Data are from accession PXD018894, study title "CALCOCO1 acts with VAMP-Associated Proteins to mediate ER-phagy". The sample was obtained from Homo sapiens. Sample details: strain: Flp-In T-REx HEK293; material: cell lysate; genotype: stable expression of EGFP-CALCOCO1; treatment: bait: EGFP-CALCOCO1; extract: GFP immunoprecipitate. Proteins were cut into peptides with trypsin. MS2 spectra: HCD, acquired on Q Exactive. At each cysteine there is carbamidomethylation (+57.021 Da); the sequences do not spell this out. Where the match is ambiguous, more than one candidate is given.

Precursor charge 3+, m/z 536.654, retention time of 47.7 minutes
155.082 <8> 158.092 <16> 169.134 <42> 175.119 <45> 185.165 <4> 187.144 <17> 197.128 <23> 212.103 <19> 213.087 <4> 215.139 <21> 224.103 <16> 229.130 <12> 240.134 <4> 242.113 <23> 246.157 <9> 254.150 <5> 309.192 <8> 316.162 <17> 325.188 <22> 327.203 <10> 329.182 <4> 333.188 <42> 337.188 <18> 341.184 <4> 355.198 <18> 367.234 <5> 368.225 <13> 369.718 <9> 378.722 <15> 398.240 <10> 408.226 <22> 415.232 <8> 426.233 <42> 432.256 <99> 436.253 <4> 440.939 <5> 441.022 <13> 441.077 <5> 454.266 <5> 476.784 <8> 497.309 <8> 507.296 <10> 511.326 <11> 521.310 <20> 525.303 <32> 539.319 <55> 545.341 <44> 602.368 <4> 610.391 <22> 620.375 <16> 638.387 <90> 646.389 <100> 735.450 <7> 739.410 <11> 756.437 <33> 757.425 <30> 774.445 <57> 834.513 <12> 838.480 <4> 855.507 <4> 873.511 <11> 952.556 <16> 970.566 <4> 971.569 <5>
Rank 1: VPGSIALPVQTLVSAR
Estimated confidence: confident, 99%
Elemental formula: C72H126N20O21
Calculated mass: 1606.9406 Da
Matched intensity: 84%
Backbone bonds with an ion: 14 of 15
Residues whose order the peaks leave open: V1-P2
Marked peaks:
155.08 → PG internal
158.09 → y1-NH3
169.13 → a2
175.12 → y1
187.14 → TL-CO internal
197.13 → b2
215.14 → TL internal
224.10 → PGS-H2O internal
229.13 → y2-NH3
242.11 → PGS internal
246.16 → y2
254.15 → b3
316.16 → y3-NH3
325.19 → PVQ internal
329.18 → VQT internal
333.19 → y3
341.18 → b4
355.20 → PGSI internal
378.72 → y7-H2O 2+
415.23 → y4-NH3
426.23 → PVQT internal
432.26 → y4
436.25 → b5-H2O
454.27 → b5
476.78 → y9-H2O 2+
497.31 → a6
507.30 → b6-H2O
525.30 → b6
539.32 → PVQTL internal
545.34 → y5
610.39 → a7
620.38 → b7-H2O
638.39 → b7
646.39 → y6
756.44 → y7-H2O
757.43 → y7-NH3
774.45 → y7
834.51 → b9
855.51 → y8-H2O
873.51 → y8
952.56 → y9-H2O
970.57 → y9
971.57 → y9 13C